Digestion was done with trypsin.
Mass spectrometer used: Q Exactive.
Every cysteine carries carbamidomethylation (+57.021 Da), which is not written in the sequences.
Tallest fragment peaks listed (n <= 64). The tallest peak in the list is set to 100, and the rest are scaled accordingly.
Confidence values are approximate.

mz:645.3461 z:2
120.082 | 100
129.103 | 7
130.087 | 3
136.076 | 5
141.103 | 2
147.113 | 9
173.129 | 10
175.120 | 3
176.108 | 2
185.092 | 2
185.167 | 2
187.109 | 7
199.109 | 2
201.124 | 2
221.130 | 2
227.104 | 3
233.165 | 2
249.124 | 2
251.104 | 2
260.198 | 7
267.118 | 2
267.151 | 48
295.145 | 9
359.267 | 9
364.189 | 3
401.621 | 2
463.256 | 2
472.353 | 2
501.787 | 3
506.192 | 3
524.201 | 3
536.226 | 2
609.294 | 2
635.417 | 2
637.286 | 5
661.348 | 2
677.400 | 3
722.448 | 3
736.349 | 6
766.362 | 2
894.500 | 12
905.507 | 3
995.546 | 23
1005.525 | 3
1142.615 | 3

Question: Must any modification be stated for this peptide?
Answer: No reportable modification.

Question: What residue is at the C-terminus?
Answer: Lysine (K)

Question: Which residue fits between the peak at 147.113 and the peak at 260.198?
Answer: Peak-to-peak difference 113.085; matches leucine or isoleucine (L/I), residue mass 113.084.

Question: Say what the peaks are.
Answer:
120.082 imm. F
129.103 y1-H2O
130.087 y1-NH3
136.076 imm. Y
147.113 y1
221.130 FT-CO internal
249.124 FT internal
251.104 SY internal
260.198 y2
267.151 a2
295.145 b2
359.267 y3
364.189 SYI internal
463.256 SYIV internal
472.353 y4
635.417 y5
722.448 y6
894.500 y8
995.546 y9
1142.615 y10

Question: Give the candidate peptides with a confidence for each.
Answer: FFTGDSYIVLK [0.99]

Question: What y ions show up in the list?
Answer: y1, y2, y3, y4, y5, y6, y8, y9 and y10.

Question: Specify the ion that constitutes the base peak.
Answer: The peak at m/z 120.082 comes from imm. F, that is, the immonium ion of phenylalanine.